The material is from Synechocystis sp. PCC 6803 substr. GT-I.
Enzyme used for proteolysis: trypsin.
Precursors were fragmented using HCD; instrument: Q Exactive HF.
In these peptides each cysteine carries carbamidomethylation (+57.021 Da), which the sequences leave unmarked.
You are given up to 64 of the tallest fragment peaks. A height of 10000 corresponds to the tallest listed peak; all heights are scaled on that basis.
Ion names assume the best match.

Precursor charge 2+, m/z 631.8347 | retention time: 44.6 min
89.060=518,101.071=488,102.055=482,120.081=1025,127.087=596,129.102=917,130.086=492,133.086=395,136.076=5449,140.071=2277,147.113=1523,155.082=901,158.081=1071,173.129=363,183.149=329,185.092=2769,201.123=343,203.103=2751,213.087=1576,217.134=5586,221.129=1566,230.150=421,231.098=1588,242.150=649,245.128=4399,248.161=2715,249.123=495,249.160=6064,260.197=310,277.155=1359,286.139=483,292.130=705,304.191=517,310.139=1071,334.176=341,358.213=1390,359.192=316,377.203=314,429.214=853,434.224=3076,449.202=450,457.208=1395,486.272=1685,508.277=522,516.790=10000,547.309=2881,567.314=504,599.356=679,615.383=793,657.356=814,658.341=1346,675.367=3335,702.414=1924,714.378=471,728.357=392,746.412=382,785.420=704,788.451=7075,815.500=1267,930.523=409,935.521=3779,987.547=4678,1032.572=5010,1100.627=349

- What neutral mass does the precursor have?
  In daltons, 1261.655, from (m/z − 1.00728) × 2.

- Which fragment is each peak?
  [(101.07, "immonium Q"), (102.06, "a1"), (120.08, "immonium F"), (129.10, "y1-18"), (130.09, "y1-17"), (147.11, "y1"), (203.10, "a2"), (213.09, "b2-18"), (217.13, "int(PF-28)"), (230.15, "y2-18"), (231.10, "b2"), (242.15, "int(LQ)"), (245.13, "int(PF)"), (248.16, "y2"), (310.14, "b3-18"), (358.21, "int(PFL)"), (359.19, "y3-18"), (377.20, "y3"), (434.22, "y4"), (457.21, "b4-18"), (486.27, "int(PFLQ)"), (508.28, "y9-17^2"), (516.79, "y9^2"), (547.31, "y5"), (567.31, "y10^2"), (599.36, "int(PFLQI)"), (657.36, "y6-18"), (658.34, "y6-17"), (675.37, "y6"), (788.45, "y7"), (935.52, "y8"), (1032.57, "y9")]

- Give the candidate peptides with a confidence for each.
  ETPFLQIGETK [99%]

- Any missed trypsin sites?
  Zero missed sites.

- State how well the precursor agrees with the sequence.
  Since the calculated m/z is 631.8350, the error works out to -0.5 ppm.